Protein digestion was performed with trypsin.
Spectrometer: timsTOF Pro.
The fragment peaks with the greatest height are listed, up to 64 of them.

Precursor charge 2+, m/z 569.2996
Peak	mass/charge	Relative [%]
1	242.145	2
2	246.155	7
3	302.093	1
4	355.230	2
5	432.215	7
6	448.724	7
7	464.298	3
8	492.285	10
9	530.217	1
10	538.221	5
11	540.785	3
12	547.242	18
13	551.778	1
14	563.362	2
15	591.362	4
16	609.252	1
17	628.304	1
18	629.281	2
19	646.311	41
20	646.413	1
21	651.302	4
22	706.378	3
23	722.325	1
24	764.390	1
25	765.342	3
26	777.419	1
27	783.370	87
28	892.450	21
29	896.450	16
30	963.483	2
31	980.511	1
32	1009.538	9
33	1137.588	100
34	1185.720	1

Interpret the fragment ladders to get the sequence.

For the precursor at m/z 569.2996 in charge state 2+, the neutral mass is 1136.585 Da.

y ions in order from the C-terminus, measured from water plus a proton (19.018):
y2 246.155: +227.137 = maybe A + R, or L/I + N, or Q + V; order not shown
y 432.215: +186.060 = maybe W, or A + D, or E + G; order not shown
y 547.242: +115.027 = D
y 646.311: +99.069 = V
y 783.370: +137.059 = H
y 896.450: +113.080 = L/I
y 1009.538: +113.088 = L/I
Remainder from the last y ion to MH+: 128.05 = maybe Q, or A + G; order not shown

b-ion ladder, read starting at the N-terminus, from a single proton (1.007):
b 242.145: +241.138 = maybe L/I + Q; order not shown
b 355.230: +113.085 = L/I
b 492.285: +137.055 = H
b 591.362: +99.077 = V
b 706.378: +115.016 = D
b 777.419: +71.041 = A
b 892.450: +115.031 = D
b 963.483: +71.033 = A
Subtract the last b ion from the whole peptide (MH+, less water): 156.10 = R

These singly charged ions give only part of the sequence: (128.05 Da)LLHVDADAR. L stands for leucine or isoleucine, which have the same mass.

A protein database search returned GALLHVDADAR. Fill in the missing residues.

GA accounts for the 128.05 gap (calc. 128.059).
The peptide's calculated mass is 1136.594 Da.

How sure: firm
Annotation: 242.145 (b_3), 246.155 (y_2), 302.093 (internal DAD), 355.230 (b_4), 432.215 (y_4), 448.724 (y_8(2+)), 492.285 (b_5), 530.217 (y_5-NH3), 540.785 (y_10(2+)), 547.242 (y_5), 563.362 (a_6), 591.362 (b_6), 628.304 (y_6-H2O), 629.281 (y_6-NH3), 646.311 (y_6), 706.378 (b_7), 765.342 (y_7-H2O), 777.419 (b_8), 783.370 (y_7), 892.450 (b_9), 896.450 (y_8), 963.483 (b_10), 1009.538 (y_9), 1137.588 (p)